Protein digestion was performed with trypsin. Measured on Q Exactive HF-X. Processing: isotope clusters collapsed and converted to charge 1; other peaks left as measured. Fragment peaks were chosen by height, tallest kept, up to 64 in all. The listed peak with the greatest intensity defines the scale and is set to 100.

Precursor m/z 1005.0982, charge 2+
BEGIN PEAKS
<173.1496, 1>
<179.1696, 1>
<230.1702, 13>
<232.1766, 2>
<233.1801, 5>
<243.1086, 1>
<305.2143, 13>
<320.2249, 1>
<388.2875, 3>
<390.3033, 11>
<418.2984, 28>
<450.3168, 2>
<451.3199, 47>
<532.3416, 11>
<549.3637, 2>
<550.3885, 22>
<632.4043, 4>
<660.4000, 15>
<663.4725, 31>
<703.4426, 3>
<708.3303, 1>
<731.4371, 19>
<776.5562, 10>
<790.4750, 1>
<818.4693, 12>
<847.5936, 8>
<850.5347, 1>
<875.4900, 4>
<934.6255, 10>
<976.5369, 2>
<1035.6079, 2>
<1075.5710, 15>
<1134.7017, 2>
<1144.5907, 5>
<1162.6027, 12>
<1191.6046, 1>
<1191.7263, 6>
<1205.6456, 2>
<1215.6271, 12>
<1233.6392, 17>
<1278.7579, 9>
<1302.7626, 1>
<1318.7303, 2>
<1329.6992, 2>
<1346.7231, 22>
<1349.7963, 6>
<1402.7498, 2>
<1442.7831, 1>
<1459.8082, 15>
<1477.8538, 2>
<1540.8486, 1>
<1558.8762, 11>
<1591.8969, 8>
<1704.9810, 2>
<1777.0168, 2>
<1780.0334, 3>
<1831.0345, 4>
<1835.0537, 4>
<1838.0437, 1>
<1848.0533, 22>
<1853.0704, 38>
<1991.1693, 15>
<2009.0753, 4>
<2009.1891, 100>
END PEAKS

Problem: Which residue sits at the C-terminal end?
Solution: Lysine, K.

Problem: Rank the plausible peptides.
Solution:
1. [+304.2071]-INQASGEASAILVK[+304.2071], confident, 99%

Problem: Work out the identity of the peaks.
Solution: 2009.1891 (precursor) | 451.3199 (y1) | 663.4725 (y3) | 418.2984 (b1) | 1346.7231 (b11) | 550.3885 (y2) | 731.4371 (b4) | 1233.6392 (b10) | 1459.8082 (b12) | 660.4000 (b3) | 1075.5710 (b8) | 305.2143 (tag ion) | 1162.6027 (b9) | 818.4693 (b5) | 1215.6271 (b10-H2O) | 1558.8762 (b13) | 390.3033 (a1) | 532.3416 (b2) | 776.5562 (y4) | 934.6255 (y6) | 1278.7579 (y10) | 847.5936 (y5) | 1591.8969 (y13) | 1191.7263 (y9) | 1349.7963 (y11) | 1144.5907 (b9-H2O) | 875.4900 (b6) | 632.4043 (a3) | 703.4426 (a4) | 1477.8538 (y12) | 1205.6456 (a10) | 1329.6992 (b11-NH3) | 1318.7303 (a11) | 1134.7017 (y8) | 790.4750 (a5) | 243.1086 (int NQ) | 1442.7831 (b12-NH3)

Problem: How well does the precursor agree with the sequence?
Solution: Calculated m/z 1005.0980 implies an error of +0.2 ppm.

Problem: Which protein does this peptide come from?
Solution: Stomatin-like protein 2, mitochondrial (STOML2, A0A9F2RA64), residues 128 to 141.

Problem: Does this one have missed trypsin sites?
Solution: No site was missed.